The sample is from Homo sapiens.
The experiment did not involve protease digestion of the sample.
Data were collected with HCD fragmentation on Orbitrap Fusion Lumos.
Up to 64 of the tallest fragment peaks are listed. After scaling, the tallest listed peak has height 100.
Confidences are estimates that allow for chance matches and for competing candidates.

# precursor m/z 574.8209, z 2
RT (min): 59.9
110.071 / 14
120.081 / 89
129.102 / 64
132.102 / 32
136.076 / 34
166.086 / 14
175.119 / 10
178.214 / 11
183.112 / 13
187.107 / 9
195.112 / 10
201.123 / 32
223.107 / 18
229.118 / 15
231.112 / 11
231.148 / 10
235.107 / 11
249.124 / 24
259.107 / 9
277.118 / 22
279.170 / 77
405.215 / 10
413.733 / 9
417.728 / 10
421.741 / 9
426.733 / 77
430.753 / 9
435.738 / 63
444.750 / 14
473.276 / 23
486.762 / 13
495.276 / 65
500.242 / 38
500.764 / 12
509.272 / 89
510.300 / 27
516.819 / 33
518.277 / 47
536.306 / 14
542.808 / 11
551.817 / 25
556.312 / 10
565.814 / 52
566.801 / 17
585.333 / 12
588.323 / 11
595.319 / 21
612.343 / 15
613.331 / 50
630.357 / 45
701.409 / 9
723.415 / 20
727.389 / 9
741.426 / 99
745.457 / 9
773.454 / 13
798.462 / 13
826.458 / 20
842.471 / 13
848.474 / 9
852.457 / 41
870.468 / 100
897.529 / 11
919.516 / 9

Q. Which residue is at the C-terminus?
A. Leucine or isoleucine, i.e. L/I.

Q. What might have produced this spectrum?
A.
  EVRDIKEFL (very high, 99%)

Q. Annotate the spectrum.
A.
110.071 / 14 [unassigned]
120.081 / 89 [imm. F]
129.102 / 64 [unassigned]
132.102 / 32 [y1]
136.076 / 34 [unassigned]
166.086 / 14 [unassigned]
175.119 / 10 [unassigned]
178.214 / 11 [unassigned]
183.112 / 13 [unassigned]
187.107 / 9 [unassigned]
195.112 / 10 [unassigned]
201.123 / 32 [a2]
223.107 / 18 [unassigned]
229.118 / 15 [b2]
231.112 / 11 [unassigned]
231.148 / 10 [unassigned]
235.107 / 11 [unassigned]
249.124 / 24 [int EF-CO]
259.107 / 9 [int EF-H2O]
277.118 / 22 [int EF]
279.170 / 77 [y2]
405.215 / 10 [int KEF]
413.733 / 9 [unassigned]
417.728 / 10 [unassigned]
421.741 / 9 [unassigned]
426.733 / 77 [b7-H2O²⁺]
430.753 / 9 [unassigned]
435.738 / 63 [b7²⁺]
444.750 / 14 [unassigned]
473.276 / 23 [unassigned]
486.762 / 13 [unassigned]
495.276 / 65 [unassigned]
500.242 / 38 [b4]
500.764 / 12 [b8-NH3²⁺]
509.272 / 89 [b8²⁺]
510.300 / 27 [y8²⁺]
516.819 / 33 [unassigned]
518.277 / 47 [unassigned]
536.306 / 14 [y4]
542.808 / 11 [unassigned]
551.817 / 25 [unassigned]
556.312 / 10 [unassigned]
565.814 / 52 [precursor-H2O²⁺]
566.801 / 17 [unassigned]
585.333 / 12 [a5]
588.323 / 11 [unassigned]
595.319 / 21 [b5-H2O]
612.343 / 15 [unassigned]
613.331 / 50 [b5]
630.357 / 45 [unassigned]
701.409 / 9 [unassigned]
723.415 / 20 [b6-H2O]
727.389 / 9 [unassigned]
741.426 / 99 [b6]
745.457 / 9 [unassigned]
773.454 / 13 [unassigned]
798.462 / 13 [unassigned]
826.458 / 20 [unassigned]
842.471 / 13 [a7]
848.474 / 9 [unassigned]
852.457 / 41 [b7-H2O]
870.468 / 100 [b7]
897.529 / 11 [unassigned]
919.516 / 9 [unassigned]

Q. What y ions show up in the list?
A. y1, y2, y4 and y8.

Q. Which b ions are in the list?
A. b2, b4, b5, b6, b7 and b8.

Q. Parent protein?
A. Peptide chain release factor 1, mitochondrial (MTRF1, O75570), residues 403 to 411.